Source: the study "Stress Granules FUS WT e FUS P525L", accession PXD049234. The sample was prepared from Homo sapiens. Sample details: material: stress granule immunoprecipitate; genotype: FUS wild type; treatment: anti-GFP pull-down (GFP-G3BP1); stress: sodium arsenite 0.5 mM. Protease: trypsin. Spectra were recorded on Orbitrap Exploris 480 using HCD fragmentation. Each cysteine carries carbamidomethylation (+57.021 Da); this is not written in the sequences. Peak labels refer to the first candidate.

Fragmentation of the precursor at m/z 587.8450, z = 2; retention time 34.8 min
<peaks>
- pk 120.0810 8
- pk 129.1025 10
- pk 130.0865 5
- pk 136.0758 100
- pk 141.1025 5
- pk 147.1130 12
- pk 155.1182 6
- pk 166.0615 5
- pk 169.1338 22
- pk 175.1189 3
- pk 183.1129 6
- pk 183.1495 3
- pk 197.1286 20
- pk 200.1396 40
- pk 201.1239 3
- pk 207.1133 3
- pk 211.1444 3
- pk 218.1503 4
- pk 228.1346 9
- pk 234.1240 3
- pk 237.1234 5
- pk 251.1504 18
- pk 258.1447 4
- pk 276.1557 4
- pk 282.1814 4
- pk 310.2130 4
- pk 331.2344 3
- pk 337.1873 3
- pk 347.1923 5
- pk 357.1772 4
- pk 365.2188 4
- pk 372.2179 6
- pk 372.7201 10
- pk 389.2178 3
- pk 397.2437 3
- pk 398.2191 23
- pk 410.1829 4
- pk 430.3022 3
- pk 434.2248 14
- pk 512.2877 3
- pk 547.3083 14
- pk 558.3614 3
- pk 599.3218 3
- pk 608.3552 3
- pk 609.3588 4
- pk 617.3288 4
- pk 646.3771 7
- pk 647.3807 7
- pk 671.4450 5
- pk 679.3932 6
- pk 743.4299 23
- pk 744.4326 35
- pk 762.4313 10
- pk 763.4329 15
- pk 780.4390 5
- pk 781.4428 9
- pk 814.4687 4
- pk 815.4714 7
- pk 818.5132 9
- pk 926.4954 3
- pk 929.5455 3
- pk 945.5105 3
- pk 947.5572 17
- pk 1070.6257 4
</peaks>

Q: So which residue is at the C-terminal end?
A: Lysine, written K.

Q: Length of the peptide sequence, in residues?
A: It contains 10 residues.

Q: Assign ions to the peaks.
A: 120.0810 -> imm F; 129.1025 -> y1-H2O+; 130.0865 -> y1-NH3+; 147.1130 -> y1+; 200.1396 -> a2+; 201.1239 -> y2-NH3+; 218.1503 -> y2+; 228.1346 -> b2+; 331.2344 -> y3+; 357.1772 -> b3+; 389.2178 -> int(FLQ); 430.3022 -> y4+; 558.3614 -> y5+; 599.3218 -> b5-H2O+; 617.3288 -> b5+; 671.4450 -> y6+; 818.5132 -> y7+; 929.5455 -> y8-H2O+; 947.5572 -> y8+

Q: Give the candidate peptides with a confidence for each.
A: NIEFLQVIAK [0.99]

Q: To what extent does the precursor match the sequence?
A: The calculated m/z comes out at 587.8452, for an error of -0.3 ppm.